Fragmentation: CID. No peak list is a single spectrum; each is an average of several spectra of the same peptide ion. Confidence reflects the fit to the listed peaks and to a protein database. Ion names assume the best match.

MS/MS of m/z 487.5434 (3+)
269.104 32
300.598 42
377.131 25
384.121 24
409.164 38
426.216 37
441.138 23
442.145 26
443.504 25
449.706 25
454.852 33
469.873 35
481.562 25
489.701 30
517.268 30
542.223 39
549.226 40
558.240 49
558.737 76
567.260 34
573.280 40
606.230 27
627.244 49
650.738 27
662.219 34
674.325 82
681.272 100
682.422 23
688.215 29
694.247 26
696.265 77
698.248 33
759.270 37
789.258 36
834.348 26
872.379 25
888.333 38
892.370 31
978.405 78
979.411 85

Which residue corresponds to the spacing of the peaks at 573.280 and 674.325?
The step is 101.045; threonine (T) has residue mass 101.048 and matches it.

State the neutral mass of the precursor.
In daltons, 1459.608, from (m/z − 1.00728) × 3.

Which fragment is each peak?
m/z 426.216: y3 +NHR
m/z 573.280: y4 +F
m/z 674.325: y5 +T
m/z 834.348: y6 +C(cam)
m/z 978.405: y8 +SG
m/z 489.701: y8++
m/z 558.240: y9++ +H
m/z 681.272: y11++ +DM
m/z 627.244: b6
m/z 888.333: b8 +C(cam)T
m/z 409.164: y6-NH3++
m/z 549.226: y9-H2O++
m/z 384.121: int(DMH)
m/z 442.145: int(HSGC(cam))
m/z 979.411: y8 isotope

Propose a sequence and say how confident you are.
1. VDMHSGC(cam)TFNHR (prob. 0.99)